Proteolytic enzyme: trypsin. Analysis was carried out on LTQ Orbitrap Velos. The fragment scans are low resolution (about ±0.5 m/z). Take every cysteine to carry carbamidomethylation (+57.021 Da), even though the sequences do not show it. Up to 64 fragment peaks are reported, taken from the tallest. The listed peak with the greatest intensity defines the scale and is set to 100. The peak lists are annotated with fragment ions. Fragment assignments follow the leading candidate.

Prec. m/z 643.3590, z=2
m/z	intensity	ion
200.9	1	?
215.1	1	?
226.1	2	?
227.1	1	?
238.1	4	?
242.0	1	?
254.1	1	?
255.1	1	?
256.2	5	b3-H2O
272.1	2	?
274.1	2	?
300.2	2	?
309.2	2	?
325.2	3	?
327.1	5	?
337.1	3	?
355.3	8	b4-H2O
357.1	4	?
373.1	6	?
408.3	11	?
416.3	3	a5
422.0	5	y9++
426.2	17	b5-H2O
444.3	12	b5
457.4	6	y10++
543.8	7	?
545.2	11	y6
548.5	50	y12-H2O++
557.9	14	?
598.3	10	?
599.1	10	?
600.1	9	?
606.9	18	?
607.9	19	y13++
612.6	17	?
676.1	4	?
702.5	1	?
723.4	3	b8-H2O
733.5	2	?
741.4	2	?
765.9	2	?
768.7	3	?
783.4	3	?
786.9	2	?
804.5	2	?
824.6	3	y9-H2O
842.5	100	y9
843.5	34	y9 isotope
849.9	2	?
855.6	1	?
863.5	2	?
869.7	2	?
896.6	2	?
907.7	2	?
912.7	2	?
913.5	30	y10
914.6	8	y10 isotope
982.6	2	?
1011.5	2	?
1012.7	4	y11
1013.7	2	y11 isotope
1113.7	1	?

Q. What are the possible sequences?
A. ATTVAPTVNVGAGK
How sure: 0.99

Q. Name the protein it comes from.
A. Phospho-2-dehydro-3-deoxyheptonate aldolase (POPTR_005G162800, A9PF21, Populus trichocarpa), residues 62 to 75; it is shared, with other genes numbering 1.

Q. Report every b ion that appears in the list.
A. b5.